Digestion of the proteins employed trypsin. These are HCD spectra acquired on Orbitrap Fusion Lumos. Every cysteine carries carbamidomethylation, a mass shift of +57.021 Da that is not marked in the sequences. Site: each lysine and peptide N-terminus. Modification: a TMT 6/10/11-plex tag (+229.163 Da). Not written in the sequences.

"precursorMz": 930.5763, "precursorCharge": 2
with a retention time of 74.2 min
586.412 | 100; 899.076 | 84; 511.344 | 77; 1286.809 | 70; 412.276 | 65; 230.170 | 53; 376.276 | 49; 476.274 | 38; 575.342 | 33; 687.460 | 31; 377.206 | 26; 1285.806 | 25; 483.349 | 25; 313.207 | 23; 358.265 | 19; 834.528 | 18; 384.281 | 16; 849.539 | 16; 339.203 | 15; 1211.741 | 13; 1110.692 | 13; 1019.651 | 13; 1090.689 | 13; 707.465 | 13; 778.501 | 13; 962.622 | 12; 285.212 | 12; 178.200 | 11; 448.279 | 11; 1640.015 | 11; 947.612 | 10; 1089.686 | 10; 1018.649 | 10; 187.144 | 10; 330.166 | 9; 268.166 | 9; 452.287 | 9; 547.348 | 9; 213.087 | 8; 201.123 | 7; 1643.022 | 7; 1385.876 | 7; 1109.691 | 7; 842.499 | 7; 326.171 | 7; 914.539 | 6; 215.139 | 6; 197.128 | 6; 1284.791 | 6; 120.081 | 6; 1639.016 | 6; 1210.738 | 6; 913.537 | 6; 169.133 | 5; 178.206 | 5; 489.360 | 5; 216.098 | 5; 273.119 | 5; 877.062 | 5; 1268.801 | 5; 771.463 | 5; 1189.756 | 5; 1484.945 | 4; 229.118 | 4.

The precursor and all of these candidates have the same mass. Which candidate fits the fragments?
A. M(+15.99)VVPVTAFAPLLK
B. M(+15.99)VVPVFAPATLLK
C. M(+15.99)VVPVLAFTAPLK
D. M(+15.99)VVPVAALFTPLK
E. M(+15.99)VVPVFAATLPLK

Option D.

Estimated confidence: 99%
Annotated peaks: 376.276: y1 +K | 489.360: y2 +L | 586.412: y3 +P | 687.460: y4 +T | 834.528: y5 +F | 947.612: y6 +L | 1018.649: y7 +A | 1089.686: y8 +A | 1285.806: y10 +PV | 377.206: b1 +M(+15.99) | 476.274: b2 +V | 575.342: b3 +V | 771.463: b5 +PV | 842.499: b6 +A | 913.537: b7 +A | 358.265: y1-H2O | 412.276: b2-CH4SO | 511.344: b3-CH4SO | 707.465: b5-CH4SO | 778.501: b6-CH4SO | 849.539: b7-CH4SO | 962.622: b8-CH4SO | 1109.691: b9-CH4SO | 1210.738: b10-CH4SO | 448.279: a2 | 547.348: a3 | 268.166: internal PVA | 339.203: internal PVAA | 452.287: internal PVAAL | 120.081: Imm-F | 230.170: tag ion | 914.539: b7 13C | 1090.689: y8 13C